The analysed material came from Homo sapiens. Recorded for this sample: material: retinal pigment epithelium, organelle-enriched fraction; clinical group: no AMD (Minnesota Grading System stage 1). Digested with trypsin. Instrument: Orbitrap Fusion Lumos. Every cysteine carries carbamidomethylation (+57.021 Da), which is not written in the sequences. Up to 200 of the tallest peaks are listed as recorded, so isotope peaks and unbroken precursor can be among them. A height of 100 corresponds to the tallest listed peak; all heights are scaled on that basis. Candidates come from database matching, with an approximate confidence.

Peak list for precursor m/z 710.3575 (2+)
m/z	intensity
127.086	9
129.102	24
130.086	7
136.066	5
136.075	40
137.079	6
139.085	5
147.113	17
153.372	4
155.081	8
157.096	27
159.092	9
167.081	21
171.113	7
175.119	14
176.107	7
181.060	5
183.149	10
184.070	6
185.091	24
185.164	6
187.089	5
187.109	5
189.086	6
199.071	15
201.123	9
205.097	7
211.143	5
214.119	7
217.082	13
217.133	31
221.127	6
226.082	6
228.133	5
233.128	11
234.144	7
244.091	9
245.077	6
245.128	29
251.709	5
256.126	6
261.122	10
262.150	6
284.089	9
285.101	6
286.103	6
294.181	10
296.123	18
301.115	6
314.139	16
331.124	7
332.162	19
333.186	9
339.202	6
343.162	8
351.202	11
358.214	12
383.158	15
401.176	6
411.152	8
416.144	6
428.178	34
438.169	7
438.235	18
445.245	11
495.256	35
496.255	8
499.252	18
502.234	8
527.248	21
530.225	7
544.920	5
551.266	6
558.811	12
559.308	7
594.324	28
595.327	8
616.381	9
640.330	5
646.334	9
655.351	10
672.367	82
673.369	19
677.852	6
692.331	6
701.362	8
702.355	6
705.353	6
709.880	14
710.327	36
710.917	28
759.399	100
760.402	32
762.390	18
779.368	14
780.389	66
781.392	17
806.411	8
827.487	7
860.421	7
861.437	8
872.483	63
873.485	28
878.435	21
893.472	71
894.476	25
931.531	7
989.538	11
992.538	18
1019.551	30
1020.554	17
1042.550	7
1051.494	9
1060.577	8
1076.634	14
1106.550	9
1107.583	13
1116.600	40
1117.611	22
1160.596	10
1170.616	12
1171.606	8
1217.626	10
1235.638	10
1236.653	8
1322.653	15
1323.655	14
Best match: ESSPFLSPLEASR
ID confidence: secure
Alternatives: none found
Mods: none
Molecular formula: C62H98N16O22
Calculated mass: 1418.7042 Da
Precursor mass error: -2.6 ppm
Explained intensity: 31%
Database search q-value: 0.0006
From protein: Solute carrier family 12 member 4 (SLC12A4, Q9UP95)
Protein positions: 45-57
Measured neutral mass: 1418.700 Da
Residues the ladder does not order: E1-S2, P8-E10
Fragment annotation: y(1)+ 175.119, y(2)+ 262.150, y(3)+ 333.186, y(6)+ 672.367, y(7)+ 759.399, y(8)+ 872.483, y(9)+ 1019.551, y(10)+ 1116.600, y(10)++ 558.811, b(2)+ 217.082, b(2)-H2O+ 199.071, b(3)-H2O+ 286.103, b(4)-H2O+ 383.158, b(5)-H2O+ 530.225, a(2)+ 189.086, int. SPF 332.162, int. PFL 358.214, int. SPFL 445.245, y(10)++ 13C 559.308, y(6)+ 13C 673.369, y(7)+ 13C 760.402, y(8)+ 13C 873.485, y(9)+ 13C 1020.554, y(10)+ 13C 1117.611